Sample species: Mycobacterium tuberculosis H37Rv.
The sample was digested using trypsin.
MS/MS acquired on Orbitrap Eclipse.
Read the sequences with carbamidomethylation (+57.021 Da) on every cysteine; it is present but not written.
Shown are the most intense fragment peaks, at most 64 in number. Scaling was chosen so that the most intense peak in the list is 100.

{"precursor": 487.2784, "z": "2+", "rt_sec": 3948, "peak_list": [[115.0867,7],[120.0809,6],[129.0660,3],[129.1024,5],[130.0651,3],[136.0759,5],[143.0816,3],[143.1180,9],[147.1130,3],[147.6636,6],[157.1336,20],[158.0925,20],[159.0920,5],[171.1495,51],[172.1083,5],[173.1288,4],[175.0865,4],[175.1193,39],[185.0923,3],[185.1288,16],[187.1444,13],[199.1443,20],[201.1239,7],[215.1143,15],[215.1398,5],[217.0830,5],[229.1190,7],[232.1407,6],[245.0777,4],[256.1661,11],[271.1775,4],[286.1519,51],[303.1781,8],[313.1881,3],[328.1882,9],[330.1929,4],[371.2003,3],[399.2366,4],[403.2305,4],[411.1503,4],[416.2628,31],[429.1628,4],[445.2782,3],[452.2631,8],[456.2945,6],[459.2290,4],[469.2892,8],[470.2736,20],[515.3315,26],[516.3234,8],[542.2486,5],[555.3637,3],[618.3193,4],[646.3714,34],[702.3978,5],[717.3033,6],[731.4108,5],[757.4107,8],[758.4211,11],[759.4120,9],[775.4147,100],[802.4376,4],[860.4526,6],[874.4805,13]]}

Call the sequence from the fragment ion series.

Precursor (2+) at m/z 487.2784: neutral mass 972.542 Da.

Reading the y ions from the C-terminus, with water plus a proton (19.018) as the start:
y1 175.1193: +156.1015 = R
y? 416.2628: +241.1435 = tentatively L/I + Q, order unknown
y? 515.3315: +99.0687 = V
y? 646.3714: +131.0399 = M
y? 775.4147: +129.0433 = E
y? 874.4805: +99.0658 = V
MH+ exceeds the last y ion by 99.07, corresponding to V

b series, reading in from the N-terminus, initial value a proton (1.007):
b2 199.1443: +198.1370 = possibly V + V
b3 328.1882: +129.0439 = E
b4 459.2290: +131.0408 = M

From these steps alone: VVEMV(241.1435 Da)R.

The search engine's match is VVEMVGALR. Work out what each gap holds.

- GAL: calculated 241.143, observed 241.1435
Whole peptide: calculated 972.543 Da, measured 972.542.

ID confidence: 0.99
Explained peaks: int(GA) = 129.07; int(AL-CO) = 157.13; y1-NH3+ = 158.09; a2+ = 171.15; y1+ = 175.12; int(AL) = 185.13; b2+ = 199.14; int(VE-CO) = 201.12; int(VE) = 229.12; y2-NH3+ = 271.18; b3+ = 328.19; y4-NH3+ = 399.24; y4+ = 416.26; b4+ = 459.23; y5+ = 515.33; y6+ = 646.37; y7-H2O+ = 757.41; y7+ = 775.41; y8+ = 874.48